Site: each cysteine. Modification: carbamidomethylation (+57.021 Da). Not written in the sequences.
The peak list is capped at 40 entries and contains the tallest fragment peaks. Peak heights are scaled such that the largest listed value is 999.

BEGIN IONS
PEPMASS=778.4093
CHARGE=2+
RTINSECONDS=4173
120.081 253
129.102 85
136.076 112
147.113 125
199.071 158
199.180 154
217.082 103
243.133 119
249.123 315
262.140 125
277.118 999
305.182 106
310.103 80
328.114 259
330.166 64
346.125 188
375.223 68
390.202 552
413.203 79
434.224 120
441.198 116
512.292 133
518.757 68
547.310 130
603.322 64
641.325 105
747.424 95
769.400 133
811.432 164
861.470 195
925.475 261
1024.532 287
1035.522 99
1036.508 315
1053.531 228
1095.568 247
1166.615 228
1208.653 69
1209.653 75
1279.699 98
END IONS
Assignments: {"immonium F": 120.081, "y1-H2O": 129.102, "y1": 147.113, "int EL": 243.133, "a2": 249.123, "y2": 262.140, "b2": 277.118, "y3": 375.223, "b3": 390.202, "y9-NH3^2": 518.757, "y5": 641.325, "precursor-H2O^2": 769.400, "y7": 811.432, "y8": 925.475, "y9-H2O": 1035.522, "y9-NH3": 1036.508, "y9": 1053.531, "y10": 1166.615, "y11": 1279.699}
First choice: FELIQNGIEHLDK
Assignment confidence: 99%
Molecular formula: C70H110N18O22; Monoisotopic mass: 1554.8042 Da; Precursor mass error: -0.1 ppm; Explained intensity: 60%; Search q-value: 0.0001; From protein: Delta giardin (GL50803_0086676, A0A644FAT1); Order taken from the database: F1-E2, G7-I8, E9-H10
Likely interfering peptide: ESELAYNSIIESAK, 2+, precursor 777.39. Ions: b2 217.082, y3 305.182, b3 346.125, y4 434.224, y5 547.310, y7 747.424, y8 861.470, y9 1024.532, y10 1095.568, y11 1208.653

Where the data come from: The specimen is from Giardia lamblia ATCC 50803. enzyme=trypsin. MS instrument: Q Exactive Plus | fragmentation: HCD.